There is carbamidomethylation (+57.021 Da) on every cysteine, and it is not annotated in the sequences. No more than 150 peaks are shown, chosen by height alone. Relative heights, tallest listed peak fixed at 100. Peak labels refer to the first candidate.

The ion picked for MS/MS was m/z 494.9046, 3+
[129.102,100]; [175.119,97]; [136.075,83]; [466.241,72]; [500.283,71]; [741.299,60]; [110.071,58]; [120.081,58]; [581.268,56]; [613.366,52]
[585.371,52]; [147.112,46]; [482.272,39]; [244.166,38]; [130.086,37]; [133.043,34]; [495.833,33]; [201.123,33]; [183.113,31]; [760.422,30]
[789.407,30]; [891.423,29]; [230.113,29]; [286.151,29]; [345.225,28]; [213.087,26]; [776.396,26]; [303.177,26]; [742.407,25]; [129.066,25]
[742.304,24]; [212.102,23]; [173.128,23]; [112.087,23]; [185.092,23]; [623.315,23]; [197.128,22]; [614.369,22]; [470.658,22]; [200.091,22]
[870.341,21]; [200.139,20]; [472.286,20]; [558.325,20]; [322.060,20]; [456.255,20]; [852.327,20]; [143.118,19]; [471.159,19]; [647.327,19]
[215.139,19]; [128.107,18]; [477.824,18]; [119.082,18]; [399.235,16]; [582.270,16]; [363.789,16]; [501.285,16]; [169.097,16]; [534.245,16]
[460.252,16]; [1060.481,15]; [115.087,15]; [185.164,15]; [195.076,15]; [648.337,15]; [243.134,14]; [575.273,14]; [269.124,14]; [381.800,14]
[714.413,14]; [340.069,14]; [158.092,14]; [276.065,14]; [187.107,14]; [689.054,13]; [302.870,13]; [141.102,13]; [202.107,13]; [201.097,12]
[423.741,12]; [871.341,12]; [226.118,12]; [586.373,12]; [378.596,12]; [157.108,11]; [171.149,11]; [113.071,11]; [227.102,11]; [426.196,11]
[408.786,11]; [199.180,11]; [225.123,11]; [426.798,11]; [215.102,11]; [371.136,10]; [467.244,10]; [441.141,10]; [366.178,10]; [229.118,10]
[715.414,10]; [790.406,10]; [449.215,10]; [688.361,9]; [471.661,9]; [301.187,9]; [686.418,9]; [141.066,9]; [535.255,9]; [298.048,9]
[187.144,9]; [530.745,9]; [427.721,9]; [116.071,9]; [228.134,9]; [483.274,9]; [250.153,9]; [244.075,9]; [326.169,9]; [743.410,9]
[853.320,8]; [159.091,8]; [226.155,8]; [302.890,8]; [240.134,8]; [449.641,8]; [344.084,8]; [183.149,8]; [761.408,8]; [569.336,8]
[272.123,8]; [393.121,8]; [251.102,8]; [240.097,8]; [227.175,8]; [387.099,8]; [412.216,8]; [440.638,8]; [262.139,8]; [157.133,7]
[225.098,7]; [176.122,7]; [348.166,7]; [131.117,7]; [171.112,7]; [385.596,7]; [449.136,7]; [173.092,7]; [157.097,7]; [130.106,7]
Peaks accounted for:
175.119,y1
303.177,y2
466.241,y3
581.268,y4
741.299,y5
870.341,y6
286.151,b2
399.235,b3
500.283,b4
613.366,b5
742.407,b6
157.108,y1-H2O
158.092,y1-NH3
449.215,y3-NH3
852.327,y6-H2O
853.320,y6-NH3
269.124,b2-NH3
482.272,b4-H2O
472.286,a4
585.371,a5
714.413,a6
112.087,immonium R-NH3
133.043,immonium C(cam)
136.075,immonium Y
176.122,y1 iso1
467.244,y3 iso1
483.274,b4-H2O iso1
501.285,b4 iso1
582.270,y4 iso1
586.373,a5 iso1
614.369,b5 iso1
715.414,a6 iso1
742.304,y5 iso1
743.410,b6 iso1
871.341,y6 iso1
Ranked matches:
1. RELTLECDYQR - very high, 99%
Molecular formula: C61H99N19O22S; Share of listed intensity explained: 35%; Backbone bonds with an ion: 9 of 10; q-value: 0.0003; Protein: Atypical kinase COQ8A, mitochondrial (Coq8a, Q60936); Residues: 397-407; Taxon: Mus musculus; Precursor neutral mass: 1481.692 Da; Residues the ladder does not order: R1-E2

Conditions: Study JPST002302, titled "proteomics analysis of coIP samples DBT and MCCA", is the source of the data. Sample species: Mus musculus. Sample details: genotype: wild type; treatment: IgG control pull-down. enzyme=trypsin. Mass spectrometer: Q Exactive. Fragmentation method: HCD.